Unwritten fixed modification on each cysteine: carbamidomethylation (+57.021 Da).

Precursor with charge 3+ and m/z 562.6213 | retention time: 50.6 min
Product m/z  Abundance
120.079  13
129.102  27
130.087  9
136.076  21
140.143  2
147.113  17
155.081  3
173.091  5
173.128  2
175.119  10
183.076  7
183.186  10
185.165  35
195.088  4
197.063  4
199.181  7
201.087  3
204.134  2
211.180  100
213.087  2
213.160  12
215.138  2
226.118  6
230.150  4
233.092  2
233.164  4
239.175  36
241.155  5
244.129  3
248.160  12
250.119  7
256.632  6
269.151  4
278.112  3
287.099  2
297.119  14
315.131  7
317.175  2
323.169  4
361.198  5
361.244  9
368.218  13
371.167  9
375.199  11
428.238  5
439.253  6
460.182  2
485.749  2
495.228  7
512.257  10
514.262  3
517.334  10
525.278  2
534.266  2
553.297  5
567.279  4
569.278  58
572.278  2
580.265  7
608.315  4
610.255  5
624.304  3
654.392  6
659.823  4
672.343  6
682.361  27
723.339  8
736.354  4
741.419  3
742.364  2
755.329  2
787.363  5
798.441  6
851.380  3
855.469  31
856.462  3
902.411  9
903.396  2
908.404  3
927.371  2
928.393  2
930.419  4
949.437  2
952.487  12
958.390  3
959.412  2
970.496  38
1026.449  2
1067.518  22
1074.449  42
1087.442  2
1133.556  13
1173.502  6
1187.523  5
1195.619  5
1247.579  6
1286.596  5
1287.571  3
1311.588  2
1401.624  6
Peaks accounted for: 147.113 (y1 +K), 248.160 (y2 +T), 361.244 (y3 +L), 517.334 (y5 +GV), 654.392 (y6 +H), 741.419 (y7 +S), 798.441 (y8 +G), 855.469 (y9 +G), 428.238 (y9(2+)), 970.496 (y10 +D), 485.749 (y10(2+)), 1133.556 (y11 +Y), 567.279 (y11(2+)), 624.304 (y12(2+) +N), 659.823 (y13(2+) +A), 239.175 (b2 +[+26.0157]-VL), 368.218 (b3 +E), 439.253 (b4 +A), 553.297 (b5 +N), 129.102 (y1-H2O), 130.087 (y1-NH3), 230.150 (y2-H2O), 952.487 (y10-H2O), 211.180 (a2), 173.091 (int(EA-CO)), 183.076 (int(EA-H2O)), 185.165 (int(VL-CO)), 195.088 (int(HG)), 201.087 (int(EA)), 213.160 (int(VL)), 215.138 (int(LT)), 250.119 (int(NY-CO)), 278.112 (int(NY)), 297.119 (int(EAN-H2O)), 315.131 (int(EAN)), 136.076 (Y immonium)
Interpretation: [+26.0157]-VLEANYDGGSHGVLTK (confidence 0.85)
Mods: an acetaldehyde adduct on the N-terminus | Theoretical neutral mass: 1684.8420 Da | Bonds covered: 13 of 15 | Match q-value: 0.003 | Species: Sordaria macrospora | Neutral mass: 1684.842 Da | Residues whose order the peaks leave open: V1-L2, G12-V13

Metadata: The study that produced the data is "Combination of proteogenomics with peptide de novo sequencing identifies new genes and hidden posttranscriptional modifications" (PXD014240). The material is from Sordaria macrospora. Peptides were produced with trypsin as the protease.